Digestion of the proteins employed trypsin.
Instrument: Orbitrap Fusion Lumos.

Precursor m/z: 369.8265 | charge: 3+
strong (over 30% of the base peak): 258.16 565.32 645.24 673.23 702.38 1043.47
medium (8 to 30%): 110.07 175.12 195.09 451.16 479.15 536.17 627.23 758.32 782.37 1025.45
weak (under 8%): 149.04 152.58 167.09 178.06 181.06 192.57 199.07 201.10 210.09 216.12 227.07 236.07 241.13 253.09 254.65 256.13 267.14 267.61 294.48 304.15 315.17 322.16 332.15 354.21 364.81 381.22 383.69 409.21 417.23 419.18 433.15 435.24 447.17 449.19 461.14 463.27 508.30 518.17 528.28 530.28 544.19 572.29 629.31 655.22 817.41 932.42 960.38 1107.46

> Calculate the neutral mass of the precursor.
The neutral mass is 1106.458 Da, from (m/z − 1.00728) × 3.

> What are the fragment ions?
110.07 (H immonium) | 175.12 (y1) | 199.07 (a2) | 227.07 (b2) | 256.13 (y6+++) | 258.16 (y2-CH4SO) | 322.16 (y2) | 332.15 (internal HGH) | 383.69 (y6++) | 417.23 (y3-H2O) | 435.24 (y3) | 447.17 (internal DHGH) | 451.16 (a4) | 461.14 (b4-H2O) | 479.15 (b4) | 508.30 (y4-CH4SO) | 518.17 (b5-H2O) | 536.17 (b5) | 565.32 (y5-CH4SO) | 572.29 (y4) | 629.31 (y5) | 645.24 (a6) | 655.22 (b6-H2O) | 673.23 (b6) | 702.38 (y6-CH4SO) | 817.41 (y7-CH4SO) | 1107.46 (precursor)

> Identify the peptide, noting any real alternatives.
[Gln->pyro-Glu]-QDDHGHIM[Oxidation]R - firm